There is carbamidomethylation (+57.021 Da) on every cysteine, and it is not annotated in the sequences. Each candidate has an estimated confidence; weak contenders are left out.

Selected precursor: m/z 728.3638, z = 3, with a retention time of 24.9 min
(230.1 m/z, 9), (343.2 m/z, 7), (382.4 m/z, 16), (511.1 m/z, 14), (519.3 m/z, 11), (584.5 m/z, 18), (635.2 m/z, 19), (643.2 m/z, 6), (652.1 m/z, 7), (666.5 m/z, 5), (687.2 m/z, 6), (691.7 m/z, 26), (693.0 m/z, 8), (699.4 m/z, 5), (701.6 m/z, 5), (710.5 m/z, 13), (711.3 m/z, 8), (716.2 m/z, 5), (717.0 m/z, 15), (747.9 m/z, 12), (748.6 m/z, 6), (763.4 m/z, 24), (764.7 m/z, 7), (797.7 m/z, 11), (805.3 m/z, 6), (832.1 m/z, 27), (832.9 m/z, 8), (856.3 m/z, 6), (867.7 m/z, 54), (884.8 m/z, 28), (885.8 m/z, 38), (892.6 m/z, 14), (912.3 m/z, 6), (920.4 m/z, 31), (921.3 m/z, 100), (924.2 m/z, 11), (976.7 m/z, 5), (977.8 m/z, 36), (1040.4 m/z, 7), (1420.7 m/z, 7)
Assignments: none made
ID: not identified
Observed mass: 2182.070 Da

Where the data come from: Sampled organism(s): Homo sapiens. The sample: strain: HEK293T; material: Flag-immunopurified G6PD from cells; genotype: G6PD site-specific acetyl-lysine K89; extract: in-gel trypsin digest of G6PD band. Cleaved with trypsin. For these measurements the instrument was LTQ Orbitrap and fragmentation was done by CID. MS2 resolution: low (0.5 m/z tolerance).